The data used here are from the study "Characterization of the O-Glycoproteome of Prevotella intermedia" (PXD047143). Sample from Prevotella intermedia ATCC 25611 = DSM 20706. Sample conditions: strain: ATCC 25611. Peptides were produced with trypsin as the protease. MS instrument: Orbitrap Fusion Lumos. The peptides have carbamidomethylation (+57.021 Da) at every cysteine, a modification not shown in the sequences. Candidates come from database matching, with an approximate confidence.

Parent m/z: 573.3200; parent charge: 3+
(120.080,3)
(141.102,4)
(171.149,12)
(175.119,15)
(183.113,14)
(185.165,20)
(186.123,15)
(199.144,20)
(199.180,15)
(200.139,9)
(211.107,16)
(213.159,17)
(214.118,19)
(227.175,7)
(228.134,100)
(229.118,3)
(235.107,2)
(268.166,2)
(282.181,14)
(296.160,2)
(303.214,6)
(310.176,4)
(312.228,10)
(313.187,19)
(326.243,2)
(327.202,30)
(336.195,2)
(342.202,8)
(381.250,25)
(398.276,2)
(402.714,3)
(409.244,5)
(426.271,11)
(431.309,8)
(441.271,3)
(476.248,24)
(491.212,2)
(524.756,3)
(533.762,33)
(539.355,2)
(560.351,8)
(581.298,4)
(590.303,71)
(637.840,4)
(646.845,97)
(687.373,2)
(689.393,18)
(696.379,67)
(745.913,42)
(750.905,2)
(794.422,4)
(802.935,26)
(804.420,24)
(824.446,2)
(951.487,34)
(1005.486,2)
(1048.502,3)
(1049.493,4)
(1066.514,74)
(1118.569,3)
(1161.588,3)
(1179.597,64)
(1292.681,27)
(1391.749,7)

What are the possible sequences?
INVVILDFDEEKKR
Reliability: 99%

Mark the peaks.
y1 +R (175.119), y2 +K (303.214), y3 +K (431.309), y4 +E (560.351), y5 +E (689.393), y6 +D (804.420), y6 2+ (402.714), y7 +F (951.487), y7 2+ (476.248), y8 +D (1066.514), y8 2+ (533.762), y9 +L (1179.597), y9 2+ (590.303), y10 +I (1292.681), y10 2+ (646.845), y11 +V (1391.749), y11 2+ (696.379), y12 2+ +V (745.913), y13 2+ +N (802.935), b2 +IN (228.134), b3 +V (327.202), b4 +V (426.271), b5 +I (539.355), y5-H2O 2+ (336.195), y8-H2O (1048.502), y8-NH3 (1049.493), y8-H2O 2+ (524.756), y9-H2O (1161.588), y9-H2O 2+ (581.298), y10-H2O 2+ (637.840), y11-H2O 2+ (687.373), y13-NH3 2+ (794.422), b2-NH3 (211.107), b3-NH3 (310.176), b4-NH3 (409.244), a2 (200.139), a4 (398.276), VV-CO internal (171.149), VI-CO internal (185.165), NV-CO internal (186.123), VV internal (199.144), IL-CO internal (199.180), VI internal (213.159), NV internal (214.118), IL internal (227.175), LD internal (229.118), VVI internal (312.228), NVV internal (313.187), VIL internal (326.243), ILD internal (342.202), VILD internal (441.271), LDFD internal (491.212), imm. F (120.080)